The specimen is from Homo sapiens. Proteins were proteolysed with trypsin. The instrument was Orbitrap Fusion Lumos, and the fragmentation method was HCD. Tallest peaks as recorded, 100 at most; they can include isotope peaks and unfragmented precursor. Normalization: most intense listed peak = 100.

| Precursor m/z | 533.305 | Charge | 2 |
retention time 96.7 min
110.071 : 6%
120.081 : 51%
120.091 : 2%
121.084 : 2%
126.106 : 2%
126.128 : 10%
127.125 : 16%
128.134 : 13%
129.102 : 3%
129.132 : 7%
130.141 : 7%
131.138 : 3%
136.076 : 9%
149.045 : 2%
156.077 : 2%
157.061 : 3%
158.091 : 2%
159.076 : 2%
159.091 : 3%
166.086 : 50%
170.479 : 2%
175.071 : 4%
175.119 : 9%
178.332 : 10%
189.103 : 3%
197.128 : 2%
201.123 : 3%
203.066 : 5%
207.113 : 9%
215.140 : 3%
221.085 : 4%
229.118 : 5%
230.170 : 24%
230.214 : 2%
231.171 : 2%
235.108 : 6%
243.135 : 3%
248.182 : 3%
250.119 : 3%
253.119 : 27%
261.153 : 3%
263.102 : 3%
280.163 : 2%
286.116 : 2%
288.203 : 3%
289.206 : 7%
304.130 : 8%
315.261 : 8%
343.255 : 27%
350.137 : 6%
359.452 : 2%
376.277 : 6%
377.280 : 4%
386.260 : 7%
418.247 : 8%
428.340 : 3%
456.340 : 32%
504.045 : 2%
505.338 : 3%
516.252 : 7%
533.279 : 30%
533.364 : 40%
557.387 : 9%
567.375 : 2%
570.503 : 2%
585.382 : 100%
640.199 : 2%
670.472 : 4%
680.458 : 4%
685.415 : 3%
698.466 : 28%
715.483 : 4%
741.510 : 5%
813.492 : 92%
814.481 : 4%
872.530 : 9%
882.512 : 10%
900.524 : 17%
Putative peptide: [TMT6plex]-LLELDSF 0.99
Modified residues: a TMT 6/10/11-plex tag on the N-terminus; Formula: C47[13C]4H81N8[15N]O15; Intensity explained: 71%; Cleavages seen: 6 of 6; Termini: one end was not made by the enzyme; Residues whose order the peaks leave open: none
Fragment assignments: imm(F) 120.081, imm(F) iso1 121.084, tag reporter 126.128, tag reporter 127.125, tag reporter 128.134, tag reporter 129.132, tag reporter 130.141, tag reporter 131.138, y_1+ 166.086, int. DS-CO 175.071, int. LD-CO 201.123, int. DS 203.066, int. LE-CO 215.140, int. LD 229.118, tag ion 230.170, y_2-H2O+ 235.108, int. LE 243.135, y_2+ 253.119, a_1+ 315.261, b_1+ 343.255, y_3-H2O+ 350.137, a_2+ 428.340, b_2+ 456.340, a_3+ 557.387, b_3-H2O+ 567.375, b_3+ 585.382, a_4+ 670.472, b_4-H2O+ 680.458, b_4+ 698.466, b_5+ 813.492, a_6+ 872.530, b_6-H2O+ 882.512, b_6+ 900.524